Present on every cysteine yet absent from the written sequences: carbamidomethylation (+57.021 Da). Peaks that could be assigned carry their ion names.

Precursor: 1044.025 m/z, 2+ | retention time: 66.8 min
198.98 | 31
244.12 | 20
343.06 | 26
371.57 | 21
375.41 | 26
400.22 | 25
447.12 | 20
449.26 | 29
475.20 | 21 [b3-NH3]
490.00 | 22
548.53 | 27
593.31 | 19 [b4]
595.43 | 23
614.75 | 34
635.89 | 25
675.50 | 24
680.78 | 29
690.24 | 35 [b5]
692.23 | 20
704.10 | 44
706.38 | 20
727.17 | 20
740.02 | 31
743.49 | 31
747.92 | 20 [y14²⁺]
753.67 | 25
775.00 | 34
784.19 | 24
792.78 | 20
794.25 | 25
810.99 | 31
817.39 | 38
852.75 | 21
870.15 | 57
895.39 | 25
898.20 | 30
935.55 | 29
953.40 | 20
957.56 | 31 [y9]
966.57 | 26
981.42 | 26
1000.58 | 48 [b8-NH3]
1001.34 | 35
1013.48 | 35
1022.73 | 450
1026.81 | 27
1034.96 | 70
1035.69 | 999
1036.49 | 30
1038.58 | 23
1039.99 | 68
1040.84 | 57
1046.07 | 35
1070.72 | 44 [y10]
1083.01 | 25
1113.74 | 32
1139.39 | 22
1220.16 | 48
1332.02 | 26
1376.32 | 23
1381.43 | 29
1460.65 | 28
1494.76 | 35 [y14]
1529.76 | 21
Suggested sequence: (carb)-RYETPPTELPITEAEAAR (less likely)
Measured neutral mass: 2086.035 Da

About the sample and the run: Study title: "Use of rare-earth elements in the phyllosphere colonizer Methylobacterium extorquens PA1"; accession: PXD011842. The specimen is from Methylorubrum extorquens PA1. Sample conditions: strain: PA1; material: bacterial cells. The enzyme used for digestion was trypsin. For these measurements the instrument was Orbitrap Fusion and fragmentation was done by HCD. Fragment masses are of low resolution, good to about 0.5 m/z.